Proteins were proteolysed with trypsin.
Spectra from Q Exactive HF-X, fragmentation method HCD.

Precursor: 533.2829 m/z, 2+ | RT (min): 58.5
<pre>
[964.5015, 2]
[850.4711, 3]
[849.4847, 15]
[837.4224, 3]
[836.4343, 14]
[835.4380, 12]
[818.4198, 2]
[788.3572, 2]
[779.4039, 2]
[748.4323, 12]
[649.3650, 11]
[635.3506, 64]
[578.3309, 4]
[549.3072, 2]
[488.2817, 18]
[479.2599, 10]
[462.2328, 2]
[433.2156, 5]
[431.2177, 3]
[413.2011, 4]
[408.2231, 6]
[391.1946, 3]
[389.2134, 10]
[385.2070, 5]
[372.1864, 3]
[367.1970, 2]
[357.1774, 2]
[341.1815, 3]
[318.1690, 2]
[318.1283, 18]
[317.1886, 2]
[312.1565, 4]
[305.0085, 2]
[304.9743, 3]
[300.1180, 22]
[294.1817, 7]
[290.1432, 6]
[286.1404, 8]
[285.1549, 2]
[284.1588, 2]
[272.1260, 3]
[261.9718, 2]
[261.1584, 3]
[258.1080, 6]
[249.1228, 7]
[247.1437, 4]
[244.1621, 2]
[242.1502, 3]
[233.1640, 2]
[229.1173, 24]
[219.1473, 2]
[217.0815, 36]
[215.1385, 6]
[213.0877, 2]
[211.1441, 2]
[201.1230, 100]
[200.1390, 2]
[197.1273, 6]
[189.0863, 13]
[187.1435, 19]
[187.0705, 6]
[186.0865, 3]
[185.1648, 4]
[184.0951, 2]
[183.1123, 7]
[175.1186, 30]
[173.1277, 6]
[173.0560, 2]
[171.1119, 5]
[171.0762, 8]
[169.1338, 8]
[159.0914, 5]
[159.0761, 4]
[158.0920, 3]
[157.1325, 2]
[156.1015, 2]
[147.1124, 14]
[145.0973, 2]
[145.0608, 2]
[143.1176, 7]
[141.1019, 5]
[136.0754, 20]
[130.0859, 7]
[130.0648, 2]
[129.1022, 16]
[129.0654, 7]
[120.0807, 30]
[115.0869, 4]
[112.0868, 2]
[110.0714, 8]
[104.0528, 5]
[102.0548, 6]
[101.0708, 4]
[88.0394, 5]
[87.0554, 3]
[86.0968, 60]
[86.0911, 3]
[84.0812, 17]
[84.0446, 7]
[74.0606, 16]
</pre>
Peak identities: 74.0606: a1, 86.0968: imm(L/I), 88.0394: imm(D), 112.0868: imm(R-NH3), 120.0807: imm(F), 158.0920: y1-NH3, 175.1186: y1, 187.1435: int TI-CO, 189.0863: a2, 197.1273: int TI-H2O, 215.1385: int TI, 217.0815: b2, 219.1473: int FV-CO, 233.1640: int IF-CO, 247.1437: int FV, 261.1584: int IF, 290.1432: y2, 300.1180: b3-H2O, 318.1283: b3, 372.1864: y3-NH3, 389.2134: y3, 413.2011: b4-H2O, 431.2177: b4, 488.2817: y4, 635.3506: y5, 748.4323: y6, 849.4847: y7, 964.5015: y8
Top candidate: TDTIFVVDR, very high
Mods: none
Intensity explained: 46%
Cleavages seen: 8 of 8